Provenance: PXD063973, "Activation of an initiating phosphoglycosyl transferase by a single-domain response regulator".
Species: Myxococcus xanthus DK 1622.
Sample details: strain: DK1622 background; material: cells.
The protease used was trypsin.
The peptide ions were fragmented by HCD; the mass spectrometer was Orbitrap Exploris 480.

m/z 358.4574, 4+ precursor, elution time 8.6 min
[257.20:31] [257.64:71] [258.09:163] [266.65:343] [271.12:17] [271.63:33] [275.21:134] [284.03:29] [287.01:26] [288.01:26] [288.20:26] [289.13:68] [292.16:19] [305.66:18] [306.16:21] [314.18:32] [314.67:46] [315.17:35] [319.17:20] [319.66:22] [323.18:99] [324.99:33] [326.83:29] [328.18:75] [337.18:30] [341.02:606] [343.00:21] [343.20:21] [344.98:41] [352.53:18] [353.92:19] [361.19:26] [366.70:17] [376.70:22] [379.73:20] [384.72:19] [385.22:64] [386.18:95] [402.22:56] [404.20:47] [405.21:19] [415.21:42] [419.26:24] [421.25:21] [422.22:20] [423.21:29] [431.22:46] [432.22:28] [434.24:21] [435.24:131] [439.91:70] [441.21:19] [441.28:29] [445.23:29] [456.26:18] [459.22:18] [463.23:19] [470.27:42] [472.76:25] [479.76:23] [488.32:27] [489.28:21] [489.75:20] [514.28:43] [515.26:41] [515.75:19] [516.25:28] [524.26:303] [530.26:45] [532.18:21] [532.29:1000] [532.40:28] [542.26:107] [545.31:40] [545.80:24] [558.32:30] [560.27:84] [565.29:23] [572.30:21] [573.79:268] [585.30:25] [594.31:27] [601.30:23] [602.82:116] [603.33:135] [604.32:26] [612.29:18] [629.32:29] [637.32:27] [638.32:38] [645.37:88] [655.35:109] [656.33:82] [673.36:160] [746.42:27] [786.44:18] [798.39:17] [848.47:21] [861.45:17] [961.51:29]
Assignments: 257.20 y2-H2O, 266.65 y4++, 275.21 y2, 343.20 b6++, 384.72 b7-H2O++, 386.18 internal PC(+57.02)K, 402.22 y10+++, 435.24 y3, 439.91 y11+++, 459.22 internal DKNT, 514.28 y4-H2O, 515.26 y4-NH3, 532.29 y4, 545.31 y9++, 594.31 y10-NH3++, 602.82 y10++, 603.33 y10++ isotope, 645.37 y5, 746.42 y6, 786.44 b7, 961.51 y8
Proposed peptide: IIDKNTTIPC(+57.02)KK
Certainty: 99%
Next best: n/a
Molecular formula: C62H111N17O19S
Error: +2.9 ppm
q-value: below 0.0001
Measured neutral mass: 1429.800 Da
Order not shown by the fragments: N5-T6